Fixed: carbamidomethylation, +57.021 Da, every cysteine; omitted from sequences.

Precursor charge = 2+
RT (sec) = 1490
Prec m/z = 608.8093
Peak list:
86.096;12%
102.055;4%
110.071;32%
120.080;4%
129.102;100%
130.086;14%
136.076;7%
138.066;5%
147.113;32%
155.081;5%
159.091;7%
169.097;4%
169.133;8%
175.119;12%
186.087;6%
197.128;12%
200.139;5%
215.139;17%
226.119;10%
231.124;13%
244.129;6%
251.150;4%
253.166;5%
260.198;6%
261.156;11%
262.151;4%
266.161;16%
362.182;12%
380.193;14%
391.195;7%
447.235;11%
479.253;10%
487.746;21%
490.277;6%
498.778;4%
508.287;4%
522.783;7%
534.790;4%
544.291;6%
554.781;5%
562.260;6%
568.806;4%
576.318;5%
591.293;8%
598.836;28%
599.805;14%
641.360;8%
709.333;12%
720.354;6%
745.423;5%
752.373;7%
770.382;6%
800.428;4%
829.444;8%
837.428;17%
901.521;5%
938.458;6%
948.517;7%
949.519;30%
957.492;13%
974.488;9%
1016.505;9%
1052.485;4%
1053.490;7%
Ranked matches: {"ELHKFDWNK": 0.99}
PTMs: none | Molecular formula: C57H81N15O15 | Mass error: +0.3 ppm | Bond coverage: 8 of 8 | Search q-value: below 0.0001 | Protein: Uncharacterized protein (CUB97_09345, A0A2M8MB78) | Protein positions: 466-474 | Species: Prevotella intermedia
What each peak is: imm. L/I 86.10 | a1 102.06 | imm. H 110.07 | imm. F 120.08 | y1-H2O 129.10 | y1-NH3 130.09 | y1 147.11 | imm. W 159.09 | a2 215.14 | y2-NH3 244.13 | internal LH 251.15 | y2 261.16 | internal HK 266.16 | b3-H2O 362.18 | b3 380.19 | internal KFD 391.20 | y3 447.24 | y7^2+ 487.75 | b4-H2O 490.28 | b4 508.29 | y8^2+ 544.29 | y4 562.26 | precursor-H2O^2+ 599.81 | y5 709.33 | b6-H2O 752.37 | b6 770.38 | y6 837.43 | b7-H2O 938.46 | y7 974.49 | b8-H2O 1052.49 | b8-NH3 1053.49

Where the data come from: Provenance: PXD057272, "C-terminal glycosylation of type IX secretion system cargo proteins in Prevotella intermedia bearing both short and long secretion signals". The material is from Prevotella intermedia ATCC 25611 = DSM 20706. Experimental condition: strain: ATCC 25611; medium: brain-heart infusion and tryptic soy broth with hemin, vitamin K and cysteine; time: 24 h growth. Proteins were cut into peptides with trypsin. Instrument of acquisition: Orbitrap Fusion Lumos.